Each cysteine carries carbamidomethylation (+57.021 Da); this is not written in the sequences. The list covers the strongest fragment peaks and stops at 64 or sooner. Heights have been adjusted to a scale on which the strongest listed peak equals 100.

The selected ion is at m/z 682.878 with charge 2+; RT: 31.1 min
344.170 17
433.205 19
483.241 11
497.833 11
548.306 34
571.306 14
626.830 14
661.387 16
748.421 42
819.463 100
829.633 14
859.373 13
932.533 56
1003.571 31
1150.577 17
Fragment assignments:
548.306  y(6)
661.387  y(7)
748.421  y(8)
819.463  y(9)
932.533  y(10)
1003.571  y(11)
433.205  b(4)
344.170  b(3)-H2O
Suggested sequence: LTM(ox)ALASIGSSVAK
Match confidence: 0.90
Formula: C58H105N15O20S | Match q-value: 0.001 | Cleavage: one end was not made by the enzyme | Order taken from the database: L1-M3, G9-K14

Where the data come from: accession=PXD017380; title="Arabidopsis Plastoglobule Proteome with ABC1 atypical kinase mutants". Organism(s): Arabidopsis thaliana. Conditions of this sample: strain: Col-0; time: 2.5 weeks growth; medium: soil, 16 hour photoperiod. Proteins were proteolysed with trypsin. Data were collected on Q Exactive.